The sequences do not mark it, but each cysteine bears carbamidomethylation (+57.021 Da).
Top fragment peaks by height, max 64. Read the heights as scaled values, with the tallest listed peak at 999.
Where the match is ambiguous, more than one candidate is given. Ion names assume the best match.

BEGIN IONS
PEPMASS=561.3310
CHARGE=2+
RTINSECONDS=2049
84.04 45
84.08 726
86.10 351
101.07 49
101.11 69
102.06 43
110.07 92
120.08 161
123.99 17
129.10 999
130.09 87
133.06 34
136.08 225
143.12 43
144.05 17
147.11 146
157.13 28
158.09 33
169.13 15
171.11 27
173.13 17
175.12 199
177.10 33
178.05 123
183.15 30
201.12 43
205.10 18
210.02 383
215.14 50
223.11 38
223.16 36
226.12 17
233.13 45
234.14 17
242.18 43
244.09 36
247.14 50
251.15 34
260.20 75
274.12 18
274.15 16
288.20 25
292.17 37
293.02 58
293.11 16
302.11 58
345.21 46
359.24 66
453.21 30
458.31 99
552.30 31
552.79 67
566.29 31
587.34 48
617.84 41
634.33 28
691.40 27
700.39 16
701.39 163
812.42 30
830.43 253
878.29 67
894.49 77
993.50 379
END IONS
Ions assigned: y1 (147.11), y2 (260.20), y5²⁺ (274.15), y8 (894.49), y1-H2O (129.10), y1-NH3 (130.09), y2-H2O (242.18), a1 (101.11), imm. E-H2O (84.04), imm. K-NH3 (84.08), imm. L/I (86.10), imm. E (102.06), imm. F (120.08)
Sequence: KVFTVGETLK
P(correct): 90%
Other possibilities: nothing close
Mods: none
Chemical formula: C52H88N12O15
Monoisotopic mass: 1120.6492 Da
Precursor error: -1.6 ppm
Share of listed intensity explained: 46%
Bond coverage: 4 of 9
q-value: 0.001
Neutral mass: 1120.647 Da
Residues the ladder does not order: K1-V2, F3-V5, G6-T8

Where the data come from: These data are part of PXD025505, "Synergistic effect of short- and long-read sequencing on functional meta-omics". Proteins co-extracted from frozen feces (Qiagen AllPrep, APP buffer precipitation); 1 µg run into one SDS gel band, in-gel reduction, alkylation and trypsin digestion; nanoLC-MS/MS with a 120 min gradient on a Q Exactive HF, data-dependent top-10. Protease used: trypsin. The spectra were recorded on Q Exactive HF.